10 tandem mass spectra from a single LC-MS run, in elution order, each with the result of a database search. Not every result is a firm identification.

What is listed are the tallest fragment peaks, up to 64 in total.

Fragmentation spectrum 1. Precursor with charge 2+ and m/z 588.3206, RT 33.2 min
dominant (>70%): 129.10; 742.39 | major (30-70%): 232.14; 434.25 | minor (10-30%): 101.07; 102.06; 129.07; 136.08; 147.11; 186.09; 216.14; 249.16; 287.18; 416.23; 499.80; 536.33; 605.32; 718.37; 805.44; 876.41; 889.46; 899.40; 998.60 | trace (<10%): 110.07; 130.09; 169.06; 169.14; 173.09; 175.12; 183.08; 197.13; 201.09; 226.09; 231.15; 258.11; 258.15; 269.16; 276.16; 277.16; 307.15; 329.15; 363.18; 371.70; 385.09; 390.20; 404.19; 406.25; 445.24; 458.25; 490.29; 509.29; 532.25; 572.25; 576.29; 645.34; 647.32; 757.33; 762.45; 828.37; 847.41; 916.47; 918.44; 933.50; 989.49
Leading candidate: ASKFPLQGN(deam)GR
ID confidence: 95%
Fragment assignments:
y(7) 742.39
b(4) 434.25
y(2) 232.14
y(8) 889.46
b(4)-H2O 416.23
imm. Q 101.07
b(3) 287.18
a(4) 406.25
y(9)++ 509.29
y(8)++ 445.24
y(7)++ 371.70
y(4) 404.19
y(6) 645.34
b(3)-H2O 269.16
y(5) 532.25
y(7)-NH3++ 363.18
y(1) 175.12

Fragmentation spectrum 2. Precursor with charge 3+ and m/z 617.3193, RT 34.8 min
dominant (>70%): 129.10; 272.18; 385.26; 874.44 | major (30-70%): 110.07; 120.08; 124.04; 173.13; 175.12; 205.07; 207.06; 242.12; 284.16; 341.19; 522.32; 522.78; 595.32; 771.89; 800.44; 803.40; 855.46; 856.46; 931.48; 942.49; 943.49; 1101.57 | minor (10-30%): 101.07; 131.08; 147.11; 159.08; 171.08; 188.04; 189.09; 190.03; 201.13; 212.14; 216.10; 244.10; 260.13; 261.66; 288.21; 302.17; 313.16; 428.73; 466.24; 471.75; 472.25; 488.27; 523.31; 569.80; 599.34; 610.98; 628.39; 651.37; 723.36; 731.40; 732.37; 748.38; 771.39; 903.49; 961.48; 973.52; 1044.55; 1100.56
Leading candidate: KM(ox)TELQGTSGFEHPIR as its M+3 isotope
ID confidence: 90%
Fragment assignments:
y(3) 385.26
y(1) 175.12
y(4) 522.32
imm. H 110.07
y(8) iso1 943.49
y(7) iso1 856.46
imm. F 120.08
y(7) 855.46
y(8) 942.49
y(10) iso1 1101.57
imm. Q 101.07
y(5) 651.37
y(4)++ 261.66
y(2) 288.21
y(8)++ iso1 472.25
y(10) 1100.56
b(2)-CH4SO 212.14
y(8)++ 471.75

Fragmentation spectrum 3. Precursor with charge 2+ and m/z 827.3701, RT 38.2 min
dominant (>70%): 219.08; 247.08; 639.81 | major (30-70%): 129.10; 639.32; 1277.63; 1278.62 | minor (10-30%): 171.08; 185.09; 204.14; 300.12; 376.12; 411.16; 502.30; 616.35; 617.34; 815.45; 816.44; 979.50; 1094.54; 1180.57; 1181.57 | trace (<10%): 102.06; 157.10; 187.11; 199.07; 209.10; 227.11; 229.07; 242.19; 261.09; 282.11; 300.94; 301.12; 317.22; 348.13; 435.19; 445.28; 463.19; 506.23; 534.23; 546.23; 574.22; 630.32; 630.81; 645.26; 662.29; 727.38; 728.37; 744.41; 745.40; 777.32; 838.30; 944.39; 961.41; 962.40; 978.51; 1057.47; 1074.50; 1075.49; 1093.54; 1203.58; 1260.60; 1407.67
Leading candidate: DMEPSDYAQN(deam)GQLKG
ID confidence: 85%
Fragment assignments:
a(2) 219.08
y(12)++ 639.81
b(2) 247.08
y(12) 1278.62
y(2) 204.14
internal-PSD 300.12
b(3) 376.12
y(6) 617.34
y(8) 816.44
y(5) 502.30
y(9) 979.50
y(11) 1181.57
y(10) 1094.54
internal-PS 185.09
y(3) 317.22
y(7) 745.40
internal-PSDYAQ 662.29
y(12)-H2O++ 630.81
internal-PSDYA 534.23
y(7)-NH3 728.37
internal-PSDY 463.19
internal-LK 242.19
imm. E 102.06
y(12)-H2O 1260.60
internal-PS-CO 157.10
internal-PSD-H2O 282.11
internal-ME 261.09
b(2)-H2O 229.07
internal-EP 227.11
y(2)-NH3 187.11
y(4) 445.28
y(13) 1407.67
a(3) 348.13
b(7) 838.30
internal-EP-H2O 209.10

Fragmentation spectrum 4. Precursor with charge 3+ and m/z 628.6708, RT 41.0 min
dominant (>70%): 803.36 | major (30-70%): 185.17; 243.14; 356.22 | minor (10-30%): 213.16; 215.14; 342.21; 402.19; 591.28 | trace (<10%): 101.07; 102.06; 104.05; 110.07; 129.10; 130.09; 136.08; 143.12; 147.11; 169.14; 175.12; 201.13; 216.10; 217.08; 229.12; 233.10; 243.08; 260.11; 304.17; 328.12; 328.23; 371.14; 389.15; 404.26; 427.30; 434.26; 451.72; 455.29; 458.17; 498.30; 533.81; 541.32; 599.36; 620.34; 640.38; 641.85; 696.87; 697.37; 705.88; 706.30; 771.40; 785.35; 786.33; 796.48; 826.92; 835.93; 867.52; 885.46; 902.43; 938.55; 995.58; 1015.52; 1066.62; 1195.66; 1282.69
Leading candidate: IVEMQSEAGAAGVVHGSLK as its M+1 isotope
ID confidence: 99%
Fragment assignments:
a(2) 185.17
b(2) 213.16
b(3) 342.21
y(8) 796.48
y(11) 995.58
y(9) 867.52
y(5) 541.32
y(12) 1066.62
y(6) 640.38
y(4) 404.26
y(15)-NH3++ 697.37
y(17)++ 835.93
y(14) 1282.69
y(1)-H2O 129.10
y(1) 147.11
internal-EMQ-H2O 371.14
imm. Q 101.07
y(14)++ 641.85
y(16)++ 771.40
y(12)++ 533.81
y(15)-H2O++ 696.87
y(17)-H2O++ 826.92
y(9)++ 434.26
y(15)++ 705.88
internal-EMQ 389.15
y(10) 938.55
y(11)++ 498.30
imm. E 102.06
y(13) 1195.66
y(18)++ 885.46
y(1)-NH3 130.09
imm. M 104.05
imm. H 110.07

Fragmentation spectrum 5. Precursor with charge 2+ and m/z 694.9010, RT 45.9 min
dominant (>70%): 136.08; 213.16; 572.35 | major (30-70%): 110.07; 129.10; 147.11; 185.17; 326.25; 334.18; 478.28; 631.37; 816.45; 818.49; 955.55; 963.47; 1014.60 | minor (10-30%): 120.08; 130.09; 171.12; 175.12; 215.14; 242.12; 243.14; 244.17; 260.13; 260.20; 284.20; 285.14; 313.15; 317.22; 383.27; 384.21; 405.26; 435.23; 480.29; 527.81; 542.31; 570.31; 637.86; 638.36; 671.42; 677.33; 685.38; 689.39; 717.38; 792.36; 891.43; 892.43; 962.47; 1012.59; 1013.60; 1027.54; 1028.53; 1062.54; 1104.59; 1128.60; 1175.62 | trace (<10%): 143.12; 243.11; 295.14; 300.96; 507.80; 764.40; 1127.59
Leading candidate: IGYVHFVPNTLK as its M+1 isotope
ID confidence: 99%
Fragment assignments:
imm. Y 136.08
y(5) 572.35
y(1) 147.11
y(8)++ 478.28
y(1)-H2O 129.10
b(3) 334.18
y(7) 818.49
imm. H 110.07
y(8) 955.55
b(7) 816.45
y(6) 671.42
y(1)-NH3 130.09
b(6) 717.38
y(2) 260.20
b(5) 570.31
imm. F 120.08
internal-TL 215.14
y(11)++ iso1 638.36
b(2) 171.12
a(5) 542.31
y(11)++ 637.86
y(9)++ 527.81
b(10) 1128.60
internal-PNT 313.15
a(6) 689.39
b(9) 1027.54
internal-VHF 384.21
internal-HF 285.14
a(2) 143.12
internal-PNT-H2O 295.14

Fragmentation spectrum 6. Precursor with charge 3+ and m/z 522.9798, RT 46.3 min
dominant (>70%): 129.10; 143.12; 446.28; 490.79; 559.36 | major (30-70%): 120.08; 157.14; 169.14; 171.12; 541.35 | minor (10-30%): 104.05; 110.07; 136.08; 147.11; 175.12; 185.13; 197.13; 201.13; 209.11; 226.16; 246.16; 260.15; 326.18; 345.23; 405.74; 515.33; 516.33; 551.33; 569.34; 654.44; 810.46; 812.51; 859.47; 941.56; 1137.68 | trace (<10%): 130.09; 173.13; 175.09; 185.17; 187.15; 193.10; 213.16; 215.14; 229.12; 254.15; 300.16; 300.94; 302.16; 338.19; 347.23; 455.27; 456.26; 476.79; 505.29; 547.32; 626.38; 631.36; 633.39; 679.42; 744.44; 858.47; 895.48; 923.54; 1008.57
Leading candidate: AVMKPVEGT(-h2o)ILTVAR
ID confidence: 45%
Fragment assignments:
a(2) 143.12
y(4) 446.28
y(5) 559.36
b(2) 171.12
y(5)-H2O 541.35
internal-PV-CO 169.14
y(11)++ 569.34
y(1) 175.12
y(9) 941.56
internal-MK 260.15
y(3) 345.23
y(8) 812.51
internal-PV 197.13
y(11) 1137.68
internal-TV 201.13
internal-KP 226.16
y(6)-H2O 654.44
imm. M 104.05
y(2) 246.16
internal-PVE 326.18
y(12)++ 633.39
internal-LT-CO 187.15
internal-LT 215.14
internal-VE 229.12
internal-TV-CO 173.13
b(6) 626.38
y(9)-H2O 923.54
b(10) 1008.57
internal-GT(-h2o)I 254.15
b(9) 895.48
b(3) 302.16

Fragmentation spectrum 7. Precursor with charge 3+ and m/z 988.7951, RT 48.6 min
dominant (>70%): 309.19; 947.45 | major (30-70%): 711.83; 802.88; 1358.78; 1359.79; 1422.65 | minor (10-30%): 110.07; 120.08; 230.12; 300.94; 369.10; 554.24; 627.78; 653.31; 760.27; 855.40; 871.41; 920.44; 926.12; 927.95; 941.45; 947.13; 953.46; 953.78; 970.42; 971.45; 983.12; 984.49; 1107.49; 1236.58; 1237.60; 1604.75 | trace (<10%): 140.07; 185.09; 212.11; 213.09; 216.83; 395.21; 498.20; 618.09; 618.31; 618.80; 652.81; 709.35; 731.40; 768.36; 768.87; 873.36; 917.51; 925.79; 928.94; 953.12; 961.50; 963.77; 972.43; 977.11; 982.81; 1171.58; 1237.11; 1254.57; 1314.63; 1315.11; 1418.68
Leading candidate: QTGNEN(deam)M(ox)IILHC(cam)LPAFHDTETEYGR as its M+1 isotope
ID confidence: 45%
Also possible: QTGN(deam)ENM(ox)IILHC(cam)LPAFHDTETEYGR as its M+1 isotope (40%)
Fragment assignments (best match):
y(12)++ 711.83
y(12) 1422.65
imm. F 120.08
y(8) 970.42
imm. H 110.07
y(9) 1107.49
y(9)++ 554.24
y(7) 855.40
b(2) 230.12
y(10)++ 627.78
b(16)-NH3++ 920.44
y(13)++ iso1 768.87
y(3) 395.21
y(10) 1254.57
y(13)++ 768.36
b(16)++ 928.94
b(2)-NH3 213.09
b(2)-H2O 212.11

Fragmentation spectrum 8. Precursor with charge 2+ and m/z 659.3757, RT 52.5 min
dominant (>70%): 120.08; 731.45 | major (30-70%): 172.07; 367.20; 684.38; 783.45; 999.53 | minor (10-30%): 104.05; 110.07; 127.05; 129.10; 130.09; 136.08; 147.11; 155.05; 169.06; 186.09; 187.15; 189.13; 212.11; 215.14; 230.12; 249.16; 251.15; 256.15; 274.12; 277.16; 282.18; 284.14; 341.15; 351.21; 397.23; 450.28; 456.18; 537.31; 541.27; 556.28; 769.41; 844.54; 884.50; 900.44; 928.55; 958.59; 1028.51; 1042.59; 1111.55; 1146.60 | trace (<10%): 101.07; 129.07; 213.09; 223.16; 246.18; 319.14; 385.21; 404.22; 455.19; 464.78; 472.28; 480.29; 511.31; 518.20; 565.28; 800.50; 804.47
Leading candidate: AGTENIPAIVGFK as its M+1 isotope
ID confidence: 99%
Fragment assignments:
y(7) 731.45
imm. F 120.08
y(1) 147.11
b(3)-H2O 212.11
y(1)-H2O 129.10
y(3) 351.21
y(4) 450.28
b(3) 230.12
y(9) 958.59
y(2)-NH3 277.16
y(8) 844.54
b(4)-H2O 341.15
b(5)-NH3 456.18
internal-IPA 282.18
y(1)-NH3 130.09
b(2) 129.07
a(2) 101.07
b(5)-H2O 455.19

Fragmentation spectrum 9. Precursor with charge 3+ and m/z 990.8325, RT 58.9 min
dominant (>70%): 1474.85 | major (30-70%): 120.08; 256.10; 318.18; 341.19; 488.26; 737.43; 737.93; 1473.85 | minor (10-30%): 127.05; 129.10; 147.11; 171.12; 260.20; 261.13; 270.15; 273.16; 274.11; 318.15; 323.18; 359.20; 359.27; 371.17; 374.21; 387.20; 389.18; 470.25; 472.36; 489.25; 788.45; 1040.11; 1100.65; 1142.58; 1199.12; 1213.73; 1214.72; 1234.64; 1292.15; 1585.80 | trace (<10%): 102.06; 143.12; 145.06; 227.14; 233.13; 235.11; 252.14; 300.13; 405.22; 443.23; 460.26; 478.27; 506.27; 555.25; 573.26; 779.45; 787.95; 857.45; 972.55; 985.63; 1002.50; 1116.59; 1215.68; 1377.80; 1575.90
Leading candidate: GSEIDAINDNAGVKPVEVTDDMYYLLK as its M+1 isotope
ID confidence: 90%
Fragment assignments:
b(3)-H2O 256.10
y(2) 260.20
b(3) 274.11
y(20)++ 1142.58
y(23)++ 1292.15
y(1)-H2O 129.10
y(1) 147.11
b(2)-H2O 127.05
y(13) 1585.80
y(21)++ 1199.12
y(22)++ 1234.64
b(6) 573.26
imm. E 102.06
b(2) 145.06
y(14)++ 857.45
b(6)-H2O 555.25

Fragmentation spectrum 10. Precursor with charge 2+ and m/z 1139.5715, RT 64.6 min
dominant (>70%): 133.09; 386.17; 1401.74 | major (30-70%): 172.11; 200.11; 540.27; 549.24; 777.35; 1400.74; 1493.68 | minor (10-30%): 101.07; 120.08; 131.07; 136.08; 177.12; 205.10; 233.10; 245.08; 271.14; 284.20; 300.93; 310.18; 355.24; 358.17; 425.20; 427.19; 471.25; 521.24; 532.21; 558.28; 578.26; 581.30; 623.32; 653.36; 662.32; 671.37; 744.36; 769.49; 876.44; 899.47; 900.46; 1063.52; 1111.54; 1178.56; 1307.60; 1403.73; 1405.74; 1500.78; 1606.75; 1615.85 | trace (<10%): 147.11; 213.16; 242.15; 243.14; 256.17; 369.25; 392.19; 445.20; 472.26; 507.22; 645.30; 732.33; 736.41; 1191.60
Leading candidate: LSIDELIWEDYGVYGVDYK as its M+1 isotope
ID confidence: 99%
Fragment assignments:
b(5)-H2O 540.27
y(12) 1493.68
b(6)-H2O 653.36
y(6) 744.36
y(8) 900.46
internal-IDE 358.17
b(5) 558.28
internal-IDEL 471.25
b(6) 671.37
y(5) 581.30
y(11) 1307.60
y(10) 1178.56
imm. Y 136.08
y(3) 425.20
y(9) 1063.52
y(2) 310.18
y(13) 1606.75
y(1) 147.11
internal-SIDE 445.20
y(11)-H2O++ 645.30

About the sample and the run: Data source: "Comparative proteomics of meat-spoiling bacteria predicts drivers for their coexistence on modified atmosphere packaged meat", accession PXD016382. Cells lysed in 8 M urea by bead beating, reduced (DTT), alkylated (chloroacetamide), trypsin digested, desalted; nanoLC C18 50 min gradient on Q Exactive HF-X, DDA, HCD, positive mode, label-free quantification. Sample details: material: bacterial cells; medium: meat simulation medium; time: exponential growth phase. The sample was digested using trypsin. Acquired on Q Exactive HF-X with HCD.